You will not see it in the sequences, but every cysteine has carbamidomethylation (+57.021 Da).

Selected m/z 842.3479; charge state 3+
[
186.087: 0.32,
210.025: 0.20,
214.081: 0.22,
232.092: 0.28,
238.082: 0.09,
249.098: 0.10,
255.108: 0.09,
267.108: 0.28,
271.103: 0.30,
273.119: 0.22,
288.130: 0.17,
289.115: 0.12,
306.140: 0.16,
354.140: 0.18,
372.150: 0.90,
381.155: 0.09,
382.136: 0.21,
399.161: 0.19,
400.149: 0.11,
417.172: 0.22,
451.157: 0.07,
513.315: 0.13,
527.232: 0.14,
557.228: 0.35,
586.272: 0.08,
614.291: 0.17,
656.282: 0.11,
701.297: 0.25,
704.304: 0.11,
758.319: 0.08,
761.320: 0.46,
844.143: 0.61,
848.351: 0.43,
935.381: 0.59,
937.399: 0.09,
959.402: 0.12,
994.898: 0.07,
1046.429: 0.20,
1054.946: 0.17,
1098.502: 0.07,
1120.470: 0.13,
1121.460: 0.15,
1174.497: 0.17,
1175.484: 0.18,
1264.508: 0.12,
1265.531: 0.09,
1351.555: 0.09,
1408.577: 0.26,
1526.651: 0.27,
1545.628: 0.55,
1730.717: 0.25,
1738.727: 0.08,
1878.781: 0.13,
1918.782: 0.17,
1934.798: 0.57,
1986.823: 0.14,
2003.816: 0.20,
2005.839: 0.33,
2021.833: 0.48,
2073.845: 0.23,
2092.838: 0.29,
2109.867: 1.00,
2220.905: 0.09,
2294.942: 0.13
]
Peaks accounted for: 372.150 = y3; 557.228 = y5; 704.304 = y6; 761.320 = y7; 848.351 = y8; 935.381 = y9; 1120.470 = y11; 1264.508 = y13; 1351.555 = y14; 1408.577 = y15; 1545.628 = y16; 1730.717 = y18; 1934.798 = y20; 2021.833 = y21; 1054.946 = y22++; 232.092 = b3; 289.115 = b4; 417.172 = b5; 1174.497 = b13; 354.140 = y3-H2O; 1046.429 = y10-NH3; 959.402 = y20-NH3++; 2003.816 = y21-H2O; 214.081 = b3-H2O; 271.103 = b4-H2O; 399.161 = b5-H2O; 400.149 = b5-NH3; 186.087 = int(GQ); 249.098 = int(HE-H2O); 255.108 = int(SGQ-H2O); 267.108 = int(HE); 273.119 = int(SGQ)
Possible identities:
1. SGSGQSSGFGQHGSGSGQSSGFGQHES - 0.99
Modified residues: none
Calculated mass: 2524.0235 Da
Explained intensity: 59%
Backbone bonds with an ion: 17 of 26
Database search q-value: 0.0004
Protein: Filaggrin-2 (FLG2, Q5D862)
Taxon: Homo sapiens
Peptide ends: one end was not made by the enzyme
Residues whose order the peaks leave open: S1-S3, G8-F9, G10-Q11, G15-S16, G17-Q18, G23-Q24, H25-S27

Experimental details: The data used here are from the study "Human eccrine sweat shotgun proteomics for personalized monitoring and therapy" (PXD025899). Sample source (organism): Homo sapiens. Sample details: material: eccrine sweat; clinical group: healthy. Cleaved with trypsin. The experiment used Q Exactive Plus as its mass spectrometer. These are deconvoluted peaks, so an ion of higher charge, the precursor included, can appear at its 1+ m/z.